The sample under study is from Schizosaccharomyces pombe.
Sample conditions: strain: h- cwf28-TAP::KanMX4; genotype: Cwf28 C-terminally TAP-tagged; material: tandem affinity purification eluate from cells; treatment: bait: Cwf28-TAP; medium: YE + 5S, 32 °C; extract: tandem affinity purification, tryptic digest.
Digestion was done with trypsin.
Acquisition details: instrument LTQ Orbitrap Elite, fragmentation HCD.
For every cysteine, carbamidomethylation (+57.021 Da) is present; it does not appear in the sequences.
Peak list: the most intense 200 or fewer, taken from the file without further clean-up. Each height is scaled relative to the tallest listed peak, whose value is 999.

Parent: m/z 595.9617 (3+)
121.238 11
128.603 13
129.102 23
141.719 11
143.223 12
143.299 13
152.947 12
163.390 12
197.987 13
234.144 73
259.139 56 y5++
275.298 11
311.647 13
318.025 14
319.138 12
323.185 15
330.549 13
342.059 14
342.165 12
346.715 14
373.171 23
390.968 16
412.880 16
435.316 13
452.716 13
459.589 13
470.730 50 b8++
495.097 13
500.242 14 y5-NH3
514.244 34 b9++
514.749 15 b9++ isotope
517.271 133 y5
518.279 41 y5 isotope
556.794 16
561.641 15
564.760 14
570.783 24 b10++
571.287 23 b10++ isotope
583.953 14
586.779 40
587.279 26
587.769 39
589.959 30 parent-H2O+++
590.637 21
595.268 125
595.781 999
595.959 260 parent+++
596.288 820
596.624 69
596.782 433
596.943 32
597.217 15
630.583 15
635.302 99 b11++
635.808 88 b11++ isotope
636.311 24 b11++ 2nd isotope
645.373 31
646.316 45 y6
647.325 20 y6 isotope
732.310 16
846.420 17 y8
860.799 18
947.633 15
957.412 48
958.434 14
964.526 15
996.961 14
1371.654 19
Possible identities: {"KRNPEEADSLEPASSR": "90%"}
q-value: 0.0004
Source protein: Beta-catenin-like protein 1 homolog (ctnnbl1, Q9UUK1)
Organism: Schizosaccharomyces pombe
Precursor neutral mass: 1784.863 Da
Order not fixed by the main ion series: K1-D8, P12-R16